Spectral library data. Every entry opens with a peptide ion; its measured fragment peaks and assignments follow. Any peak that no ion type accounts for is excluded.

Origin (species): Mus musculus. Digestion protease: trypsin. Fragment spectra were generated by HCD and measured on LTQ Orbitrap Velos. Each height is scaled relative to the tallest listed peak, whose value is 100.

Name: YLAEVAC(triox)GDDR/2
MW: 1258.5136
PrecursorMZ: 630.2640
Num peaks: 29
102.05 3 imm(E)
112.09 2 imm(R-NH3)
136.08 100 imm(Y)
157.13 4 internal-LA-CO
158.09 4 y1-NH3
173.09 5 internal-AE-CO
175.12 40 y1
185.13 6 internal-LA
201.09 12 internal-AE
201.13 2 internal-EV-CO
229.12 3 internal-EV
249.16 77 a2
272.14 2 y2-H2O
273.12 4 y2-NH3
277.15 33 b2
290.15 74 y2
314.17 5 internal-LAE
348.19 10 b3
387.16 4 y3-H2O
405.17 25 y3
444.18 11 y4-H2O
445.17 4 y4-NH3
449.24 2 a4
462.19 93 y4
477.24 2 b4
595.17 6 y5-H2O
613.18 12 y5
684.23 5 y6
783.29 2 y7
Assignment confidence: 90%